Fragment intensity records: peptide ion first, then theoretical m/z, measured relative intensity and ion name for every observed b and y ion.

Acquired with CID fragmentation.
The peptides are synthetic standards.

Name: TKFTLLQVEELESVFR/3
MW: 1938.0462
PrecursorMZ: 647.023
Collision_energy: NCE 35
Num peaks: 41
211.132 2 y3++
230.150 6 b2
254.648 2 y4++
319.169 2 y5++
322.187 29 y2
352.721 2 b6++
375.711 4 y6++
377.218 10 b3
416.750 8 b7++
421.256 30 y3
440.232 4 y7++
466.284 6 b8++
478.266 6 b4
504.753 7 y8++
508.288 75 y4
530.805 12 b9++
554.288 20 y9++
591.350 23 b5
595.327 24 b10++
618.317 44 y10++
637.330 100 y5
651.869 2 b11++
674.859 21 y11++
704.434 30 b6
716.390 35 b12++
731.401 8 y12++
750.414 28 y6
759.906 9 b13++
781.925 7 y13++
809.440 18 b14++
832.493 21 b7
855.459 8 y14++
879.457 26 y7
882.975 10 b15++
919.507 4 y15++
931.561 11 b8
1008.500 17 y8
1060.604 5 b9
1107.568 7 y9
1189.646 7 b10
1302.730 1 b11

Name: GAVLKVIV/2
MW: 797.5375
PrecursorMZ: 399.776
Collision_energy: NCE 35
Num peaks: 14
118.086 2 y1
129.066 2 b2
228.134 6 b3
231.170 3 y2
284.694 2 b6++
286.213 3 y5++
335.747 21 y6++
341.218 11 b4
371.265 100 y7++
458.334 7 y4
568.382 4 b6
571.418 18 y5
670.486 6 y6
681.466 24 b7

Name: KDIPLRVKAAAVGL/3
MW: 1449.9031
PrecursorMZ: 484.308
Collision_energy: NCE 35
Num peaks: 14
244.129 1 b2
357.213 3 b3
442.787 14 y9++
454.266 4 b4
475.811 6 b8++
511.329 3 b9++
546.848 10 b10++
547.856 17 y11++
567.350 1 b5
582.367 6 b11++
604.398 14 y12++
631.901 17 b12++
660.411 6 b13++
661.911 100 y13++

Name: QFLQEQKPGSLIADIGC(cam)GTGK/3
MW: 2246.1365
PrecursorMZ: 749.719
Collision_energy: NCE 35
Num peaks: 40
276.134 4 b2
305.182 1 y3
346.673 1 y7++
362.203 3 y4
389.218 5 b3
439.705 1 y9++
496.247 5 y10++
500.267 7 b8++
517.277 4 b4
522.234 8 y5
552.790 2 y11++
572.293 2 b10++
579.255 43 y6
596.306 6 y12++
628.835 12 b11++
646.320 6 b5
673.343 21 y14++
685.377 12 b12++
692.340 28 y7
720.896 5 b13++
737.390 43 y15++
774.378 8 b6
778.409 10 b14++
801.419 12 y16++
807.367 36 y8
834.951 9 b15++
863.462 1 b16++
865.941 22 y17++
878.404 59 y9
902.473 3 b7
929.970 17 y18++
943.477 11 b17++
971.988 3 b18++
986.512 100 y19++
991.488 21 y10
1022.512 4 b19++
1051.023 4 b20++
1060.046 2 y20++
1104.572 3 y11
1345.678 3 y14

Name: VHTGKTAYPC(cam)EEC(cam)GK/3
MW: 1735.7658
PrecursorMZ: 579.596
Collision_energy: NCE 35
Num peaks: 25
237.135 21 b2
338.182 3 b3
364.165 4 y3
429.727 5 b8++
440.170 49 y7++
478.253 1 b9++
493.208 3 y4
521.702 5 y8++
523.299 3 b5
557.221 2 y9++
558.269 7 b10++
622.250 8 y5
624.346 1 b6
671.792 2 y11++
687.311 3 b12++
695.383 2 b7
700.303 19 y12++
750.827 100 y13++
767.327 2 b13++
782.281 8 y6
795.837 4 b14++
858.447 10 b8
879.333 30 y7
1042.397 2 y8
1214.482 2 y10

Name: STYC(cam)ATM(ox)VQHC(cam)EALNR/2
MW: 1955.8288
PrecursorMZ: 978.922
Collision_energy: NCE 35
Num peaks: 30
402.246 9 y3
473.283 27 y4
512.181 6 b4
563.775 24 y9++
598.247 12 b10++
602.326 21 y5
684.266 6 b6
723.335 18 y12++
762.356 94 y6
778.302 12 b13++
803.350 36 y13++
831.301 21 b7
834.844 6 b14++
884.882 33 y14++
891.866 15 b15++
899.415 88 y7
930.370 21 b8
935.406 21 y15++
1027.474 100 y8
1126.542 79 y9
1195.487 9 b10
1273.578 21 y10
1355.518 9 b11
1374.625 21 y11
1445.662 18 y12
1484.560 15 b12
1555.597 15 b13
1605.693 3 y13
1668.682 9 b14
1782.724 9 b15